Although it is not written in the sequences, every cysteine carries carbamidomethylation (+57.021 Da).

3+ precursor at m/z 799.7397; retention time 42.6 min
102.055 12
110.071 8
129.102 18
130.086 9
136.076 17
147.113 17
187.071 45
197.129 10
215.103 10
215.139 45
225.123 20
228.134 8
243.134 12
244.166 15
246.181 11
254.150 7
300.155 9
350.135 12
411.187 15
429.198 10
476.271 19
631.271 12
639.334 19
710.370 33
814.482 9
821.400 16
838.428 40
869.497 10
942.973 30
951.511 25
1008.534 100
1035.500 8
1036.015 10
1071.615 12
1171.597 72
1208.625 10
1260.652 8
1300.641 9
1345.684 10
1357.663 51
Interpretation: VDINAPDVEVHGPDWHLKMPK, 0.90
Modified residues: none
Chemical formula: C108H165N29O31S
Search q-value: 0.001
Protein: Neuroblast differentiation-associated protein AHNAK (AHNAK, Q09666)
Residues: 1492-1512
Organism: Homo sapiens
Stretches of unproven order: V1-D2, I3-A5, P6-V10, G12-M19
Assigned peaks:
102.055 12 Imm-E
110.071 8 Imm-H
129.102 18 y1-H2O
130.086 9 y1-NH3
136.076 17 ?
147.113 17 y1
187.071 45 ?
197.129 10 ?
215.103 10 b2
215.139 45 ?
225.123 20 ?
228.134 8 ?
243.134 12 ?
244.166 15 y2
246.181 11 ?
254.150 7 ?
300.155 9 ?
350.135 12 ?
411.187 15 ?
429.198 10 ?
476.271 19 ?
631.271 12 ?
639.334 19 ?
710.370 33 ?
814.482 9 ?
821.400 16 ?
838.428 40 ?
869.497 10 ?
942.973 30 y16++
951.511 25 ?
1008.534 100 ?
1035.500 8 ?
1036.015 10 ?
1071.615 12 ?
1171.597 72 ?
1208.625 10 y10
1260.652 8 ?
1300.641 9 ?
1345.684 10 y11
1357.663 51 ?
Probable second peptide in the scan: ELGEYGLQAYTEVK, charge 2, m/z 800.40; its peaks: 243.134 b2, 246.181 y2, 300.155 b3, 429.198 b4, 476.271 y4, 639.334 y5, 710.370 y6, 838.428 y7, 951.511 y8, 1008.534 y9, 1171.597 y10, 1300.641 y11, 1357.663 y12

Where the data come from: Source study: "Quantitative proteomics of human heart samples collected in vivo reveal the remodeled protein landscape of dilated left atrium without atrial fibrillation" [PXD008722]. Material from Homo sapiens was analysed. Sample conditions: material: right atrium biopsy; clinical group: mitral valve regurgitation; fraction: 6. The proteins had been digested by trypsin. Mass spectrometer Q Exactive, fragmentation HCD.